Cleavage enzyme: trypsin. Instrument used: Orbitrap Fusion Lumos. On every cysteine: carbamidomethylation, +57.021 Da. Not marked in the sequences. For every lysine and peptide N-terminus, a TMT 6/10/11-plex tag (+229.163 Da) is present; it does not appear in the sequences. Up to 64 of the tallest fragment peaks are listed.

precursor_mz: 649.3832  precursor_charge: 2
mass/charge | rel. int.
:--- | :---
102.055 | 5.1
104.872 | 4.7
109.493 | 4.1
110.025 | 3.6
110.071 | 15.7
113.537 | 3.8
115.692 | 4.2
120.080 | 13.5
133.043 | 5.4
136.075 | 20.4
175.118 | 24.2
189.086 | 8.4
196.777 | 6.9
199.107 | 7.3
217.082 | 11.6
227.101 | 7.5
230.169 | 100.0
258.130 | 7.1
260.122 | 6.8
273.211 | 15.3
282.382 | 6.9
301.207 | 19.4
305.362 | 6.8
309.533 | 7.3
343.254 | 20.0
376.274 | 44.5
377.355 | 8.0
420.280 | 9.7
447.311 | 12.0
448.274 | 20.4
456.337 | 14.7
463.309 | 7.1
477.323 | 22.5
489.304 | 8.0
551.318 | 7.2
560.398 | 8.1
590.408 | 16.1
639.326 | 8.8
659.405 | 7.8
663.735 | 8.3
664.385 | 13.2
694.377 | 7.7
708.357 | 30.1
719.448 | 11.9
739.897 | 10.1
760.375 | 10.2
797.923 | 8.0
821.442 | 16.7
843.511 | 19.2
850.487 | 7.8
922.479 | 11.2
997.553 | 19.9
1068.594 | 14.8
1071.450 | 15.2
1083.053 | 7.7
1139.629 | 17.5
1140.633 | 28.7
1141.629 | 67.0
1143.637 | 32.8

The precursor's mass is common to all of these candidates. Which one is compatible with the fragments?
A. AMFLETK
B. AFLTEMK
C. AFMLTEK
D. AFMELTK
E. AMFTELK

Answer D: AFMELTK. b and y ion matches: 7 for A, 6 for B, 7 for C, 11 for D and 5 for E.

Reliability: 0.99
Ion assignments:
- 102.06: Imm-E
- 120.08: Imm-F
- 230.17: cleaved tag
- 273.21: a1
- 301.21: b1
- 376.27: y1
- 420.28: a2
- 448.27: b2
- 477.32: y2
- 551.32: a3
- 590.41: y3
- 708.36: b4
- 719.45: y4
- 821.44: b5
- 850.49: y5
- 922.48: b6
- 997.55: y6